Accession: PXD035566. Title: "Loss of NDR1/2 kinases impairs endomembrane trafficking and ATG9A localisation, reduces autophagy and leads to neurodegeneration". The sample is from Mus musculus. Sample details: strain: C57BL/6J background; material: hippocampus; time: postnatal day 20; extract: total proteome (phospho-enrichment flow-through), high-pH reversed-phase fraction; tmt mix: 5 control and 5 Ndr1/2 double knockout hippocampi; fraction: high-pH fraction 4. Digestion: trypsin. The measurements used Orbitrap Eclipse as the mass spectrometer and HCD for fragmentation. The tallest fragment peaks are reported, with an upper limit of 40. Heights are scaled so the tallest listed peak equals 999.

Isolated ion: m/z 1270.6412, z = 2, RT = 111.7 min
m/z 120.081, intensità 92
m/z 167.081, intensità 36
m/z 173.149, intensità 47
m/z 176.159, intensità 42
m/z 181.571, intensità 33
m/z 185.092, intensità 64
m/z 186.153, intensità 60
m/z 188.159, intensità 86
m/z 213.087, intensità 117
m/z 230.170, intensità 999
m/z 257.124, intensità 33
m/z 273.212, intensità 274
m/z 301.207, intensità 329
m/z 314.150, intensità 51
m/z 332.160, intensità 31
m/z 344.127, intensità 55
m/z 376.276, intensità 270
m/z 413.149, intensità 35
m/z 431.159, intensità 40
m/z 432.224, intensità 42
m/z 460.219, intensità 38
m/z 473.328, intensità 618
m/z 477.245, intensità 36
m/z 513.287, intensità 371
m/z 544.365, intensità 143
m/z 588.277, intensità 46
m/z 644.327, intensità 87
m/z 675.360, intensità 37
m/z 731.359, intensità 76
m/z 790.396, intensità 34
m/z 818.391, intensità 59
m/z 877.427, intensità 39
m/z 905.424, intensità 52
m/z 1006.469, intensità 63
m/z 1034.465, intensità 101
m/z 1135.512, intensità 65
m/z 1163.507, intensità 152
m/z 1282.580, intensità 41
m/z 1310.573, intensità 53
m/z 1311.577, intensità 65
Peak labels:
120.081: F immonium
167.081: int. PS-H2O
185.092: int. PS
213.087: int. PD
230.170: cleaved tag
257.124: int. GAQ
273.212: a1
301.207: b1
314.150: int. FPS-H2O
332.160: int. FPS
344.127: int. PDM
376.276: y1
431.159: int. PDMS
460.219: int. PSFGA
473.328: y2
513.287: b3
544.365: y3
588.277: int. PSFGAQ
644.327: b4
731.359: b5
790.396: a6
818.391: b6
877.427: a7
905.424: b7
1006.469: a8
1034.465: b8
1135.512: a9
1163.507: b9
1282.580: a10
1310.573: b10
1311.577: b10 isotope
Interpretation: (+229.16)-APDMSSSEEFPSFGAQVAPK(+229.16) (confidence 99%)
Monoisotopic mass: 2539.2670 Da | From protein: Vigilin (Hdlbp, Q8VDJ3) | Position in protein: 1241-1260 | Taxon: Mus musculus | Order not fixed by the main ion series: P2-D3, P11-V17